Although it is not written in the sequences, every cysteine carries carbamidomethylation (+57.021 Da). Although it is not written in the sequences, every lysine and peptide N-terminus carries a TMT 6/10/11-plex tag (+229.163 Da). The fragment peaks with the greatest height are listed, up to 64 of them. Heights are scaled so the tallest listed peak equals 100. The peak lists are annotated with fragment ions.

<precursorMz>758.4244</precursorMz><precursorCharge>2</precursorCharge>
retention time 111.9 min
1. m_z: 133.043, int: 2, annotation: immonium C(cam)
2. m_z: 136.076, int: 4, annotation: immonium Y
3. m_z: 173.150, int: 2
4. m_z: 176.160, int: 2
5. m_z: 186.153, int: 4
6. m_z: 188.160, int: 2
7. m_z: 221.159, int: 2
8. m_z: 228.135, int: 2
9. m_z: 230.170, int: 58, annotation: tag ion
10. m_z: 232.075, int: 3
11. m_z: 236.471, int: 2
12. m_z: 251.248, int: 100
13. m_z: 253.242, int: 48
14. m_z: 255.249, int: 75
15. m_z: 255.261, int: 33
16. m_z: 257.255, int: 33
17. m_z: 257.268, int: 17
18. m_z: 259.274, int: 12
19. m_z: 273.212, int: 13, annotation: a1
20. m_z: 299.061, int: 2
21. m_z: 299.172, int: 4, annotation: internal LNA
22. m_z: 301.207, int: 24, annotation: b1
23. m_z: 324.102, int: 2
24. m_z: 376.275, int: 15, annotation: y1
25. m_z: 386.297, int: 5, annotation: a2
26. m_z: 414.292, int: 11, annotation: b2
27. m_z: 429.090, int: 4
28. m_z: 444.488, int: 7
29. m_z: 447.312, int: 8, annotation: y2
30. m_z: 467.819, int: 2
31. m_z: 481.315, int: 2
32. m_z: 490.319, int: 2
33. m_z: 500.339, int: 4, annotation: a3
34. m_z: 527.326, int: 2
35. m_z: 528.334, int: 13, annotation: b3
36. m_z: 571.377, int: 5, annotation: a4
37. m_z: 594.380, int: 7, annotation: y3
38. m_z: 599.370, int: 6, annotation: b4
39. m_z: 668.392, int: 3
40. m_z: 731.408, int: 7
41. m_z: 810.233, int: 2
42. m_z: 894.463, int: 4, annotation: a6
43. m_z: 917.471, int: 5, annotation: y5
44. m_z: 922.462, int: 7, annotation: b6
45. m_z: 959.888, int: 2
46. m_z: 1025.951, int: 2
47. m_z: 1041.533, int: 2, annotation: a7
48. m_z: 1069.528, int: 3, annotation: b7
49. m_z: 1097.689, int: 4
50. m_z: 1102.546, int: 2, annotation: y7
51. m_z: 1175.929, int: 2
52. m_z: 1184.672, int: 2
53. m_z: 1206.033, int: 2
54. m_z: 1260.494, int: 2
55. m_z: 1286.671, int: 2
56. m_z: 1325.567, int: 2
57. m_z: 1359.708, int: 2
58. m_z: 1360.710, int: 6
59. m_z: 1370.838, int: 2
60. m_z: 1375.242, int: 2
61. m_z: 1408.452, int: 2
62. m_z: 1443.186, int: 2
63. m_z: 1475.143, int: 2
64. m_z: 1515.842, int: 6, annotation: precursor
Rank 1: ALNACYFAK
Conf.: confident
Mods: only the fixed ones | Mass error: +1.4 ppm | Share of listed intensity explained: 34% | Bonds covered: 7 of 8 | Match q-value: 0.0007

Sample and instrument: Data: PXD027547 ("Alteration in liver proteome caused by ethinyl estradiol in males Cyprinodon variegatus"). The sample derives from Cyprinodon variegatus. Conditions of this sample: run type: fraction series; material: liver; sex: male; TMT mix: 5 ethinyl estradiol 100 ng/L pools and 5 solvent control (DMSO) pools; time: 7 days exposure. The digest was prepared with trypsin. The spectra were recorded on LTQ Orbitrap Elite.